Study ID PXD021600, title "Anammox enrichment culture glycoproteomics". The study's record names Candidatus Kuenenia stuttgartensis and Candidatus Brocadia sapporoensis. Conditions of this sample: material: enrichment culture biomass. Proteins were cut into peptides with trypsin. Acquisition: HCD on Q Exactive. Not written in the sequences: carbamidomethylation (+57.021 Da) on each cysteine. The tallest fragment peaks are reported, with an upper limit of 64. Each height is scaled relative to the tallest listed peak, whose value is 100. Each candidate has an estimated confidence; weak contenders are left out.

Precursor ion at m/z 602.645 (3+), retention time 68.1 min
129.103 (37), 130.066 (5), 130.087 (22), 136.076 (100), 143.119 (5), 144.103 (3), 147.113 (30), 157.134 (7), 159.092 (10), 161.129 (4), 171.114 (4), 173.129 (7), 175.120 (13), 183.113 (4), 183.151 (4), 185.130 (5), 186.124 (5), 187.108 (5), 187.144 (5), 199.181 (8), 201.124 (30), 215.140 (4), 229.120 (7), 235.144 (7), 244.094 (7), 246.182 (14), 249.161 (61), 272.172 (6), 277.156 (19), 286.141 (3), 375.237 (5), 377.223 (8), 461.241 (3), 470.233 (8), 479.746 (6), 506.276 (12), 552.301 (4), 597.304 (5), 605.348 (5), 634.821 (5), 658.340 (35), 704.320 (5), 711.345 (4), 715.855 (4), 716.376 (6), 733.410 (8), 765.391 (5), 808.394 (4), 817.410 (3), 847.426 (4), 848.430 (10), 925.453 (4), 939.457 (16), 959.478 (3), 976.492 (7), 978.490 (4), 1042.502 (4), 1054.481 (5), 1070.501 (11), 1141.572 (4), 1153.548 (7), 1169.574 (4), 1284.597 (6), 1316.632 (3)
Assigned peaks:
| m/z | ion |
|---|---|
| 147.113 | y1 +K |
| 246.182 | y2 +V |
| 377.223 | y3 +M |
| 552.301 | y9 2+ |
| 658.340 | y11 2+ +PD |
| 715.855 | y12 2+ +D |
| 765.391 | y13 2+ +V |
| 277.156 | b2 +LY |
| 129.103 | y1-H2O |
| 130.087 | y1-NH3 |
| 249.161 | a2 |
| 201.124 | internal ID-CO |
| 229.120 | internal ID |
| 597.304 | internal PDRID |
| 711.345 | internal PDRIDN |
| 136.076 | imm(Y) |
ID: LYVDPDRIDNVEMVK
Conf.: 99%
Calculated monoisotopic mass: 1804.9029 Da | Matched intensity: 58% | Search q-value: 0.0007